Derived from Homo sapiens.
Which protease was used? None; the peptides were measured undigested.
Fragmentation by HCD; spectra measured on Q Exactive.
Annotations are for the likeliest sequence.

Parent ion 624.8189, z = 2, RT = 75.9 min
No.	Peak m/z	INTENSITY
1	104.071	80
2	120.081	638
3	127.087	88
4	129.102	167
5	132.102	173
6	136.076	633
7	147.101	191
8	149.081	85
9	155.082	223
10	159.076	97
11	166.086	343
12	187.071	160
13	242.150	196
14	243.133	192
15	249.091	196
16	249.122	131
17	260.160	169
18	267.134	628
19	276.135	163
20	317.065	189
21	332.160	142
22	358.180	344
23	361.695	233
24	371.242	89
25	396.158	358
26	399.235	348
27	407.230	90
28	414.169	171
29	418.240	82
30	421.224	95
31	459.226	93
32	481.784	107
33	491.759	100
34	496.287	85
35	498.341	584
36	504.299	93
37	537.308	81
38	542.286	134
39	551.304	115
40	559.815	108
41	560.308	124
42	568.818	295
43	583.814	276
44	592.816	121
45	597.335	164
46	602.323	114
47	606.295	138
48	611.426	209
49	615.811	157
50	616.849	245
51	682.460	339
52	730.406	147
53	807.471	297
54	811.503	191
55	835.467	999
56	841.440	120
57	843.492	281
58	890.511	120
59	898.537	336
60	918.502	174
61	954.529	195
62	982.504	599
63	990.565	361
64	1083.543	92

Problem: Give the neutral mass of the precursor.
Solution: 1247.623 Da, from (m/z − 1.00728) × 2.

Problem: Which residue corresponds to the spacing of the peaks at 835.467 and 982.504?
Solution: The separation is 147.037, consistent with methionine (M) with oxidation at residue mass 147.035.

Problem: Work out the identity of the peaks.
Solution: 166.086 (y1); 267.134 (y2); 414.169 (y3); 399.235 (b3); 496.287 (b4); 361.695 (b6²⁺); 835.467 (b7); 418.240 (b7²⁺); 982.504 (b8); 491.759 (b8²⁺); 1083.543 (b9); 249.122 (y2-H2O); 396.158 (y3-H2O); 560.308 (y5-CH4SO); 606.295 (y5-H2O); 918.502 (b8-CH4SO); 371.242 (a3); 807.471 (a7); 592.816 (p-CH4SO²⁺); 615.811 (p-H2O²⁺); 358.180 (int PLM[Oxidation]); 459.226 (int PLM[Oxidation]T); 120.081 (immonium F)

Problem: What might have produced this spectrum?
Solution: RELPEPLM[Oxidation]TF
Match probability: 99%
Alternatives: none in contention
Looks chimeric with: GEYSEAIPILR/2 at m/z 624.34, with 187.071 (b2); 498.341 (y4); 611.426 (y5); 682.460 (y6); 811.503 (y7); 898.537 (y8)